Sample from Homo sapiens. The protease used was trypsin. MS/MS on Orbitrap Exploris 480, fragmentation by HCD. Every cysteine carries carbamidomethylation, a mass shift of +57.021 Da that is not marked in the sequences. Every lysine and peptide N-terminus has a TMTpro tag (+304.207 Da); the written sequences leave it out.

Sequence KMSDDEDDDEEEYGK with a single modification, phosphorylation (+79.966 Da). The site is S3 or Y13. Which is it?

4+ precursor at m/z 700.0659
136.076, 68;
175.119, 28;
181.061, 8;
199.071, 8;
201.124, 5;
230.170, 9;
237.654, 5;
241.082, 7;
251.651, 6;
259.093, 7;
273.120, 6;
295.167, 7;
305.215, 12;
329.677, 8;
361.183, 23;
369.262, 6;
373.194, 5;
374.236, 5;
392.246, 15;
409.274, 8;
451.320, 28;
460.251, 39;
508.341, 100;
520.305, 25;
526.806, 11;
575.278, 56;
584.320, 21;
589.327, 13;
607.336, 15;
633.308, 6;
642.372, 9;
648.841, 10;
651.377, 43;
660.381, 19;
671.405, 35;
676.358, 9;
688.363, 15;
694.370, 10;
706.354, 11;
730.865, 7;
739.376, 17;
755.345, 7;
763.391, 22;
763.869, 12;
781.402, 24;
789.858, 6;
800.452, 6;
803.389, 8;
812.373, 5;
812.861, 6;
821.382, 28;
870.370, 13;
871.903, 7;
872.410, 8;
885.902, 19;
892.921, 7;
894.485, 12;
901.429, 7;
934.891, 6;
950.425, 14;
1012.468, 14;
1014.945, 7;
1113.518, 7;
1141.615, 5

The site is S3: KMS[Phospho]DDEDDDEEEYGK. S3 fits y3 at 671.405, b7 2+ at 755.345 and b9 2+ at 870.370; the alternative, Y13, fails to.

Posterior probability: 0.90
Peak identities: y1 +K 451.320; y2 +G 508.341; y3 +Y 671.405; y4 +E 800.452; b1 2+ +K 369.262; b5 2+ 633.308; b7 2+ +ED 755.345; b8 2+ +D 812.861; b9 2+ +D 870.370; b10 2+ +E 934.891; b4-H3PO4 2+ 526.806; b5-H3PO4 2+ 584.320; b6-H3PO4 2+ 648.841; b7-H3PO4 2+ 706.354; b8-H3PO4 2+ 763.869; b9-H3PO4 2+ 821.382; b10-H3PO4 2+ 885.902; b11-H3PO4 2+ 950.425; b12-H3PO4 2+ 1014.945; internal-EE-H2O 241.082; internal-EE 259.093; imm Y 136.076; tag ion 305.215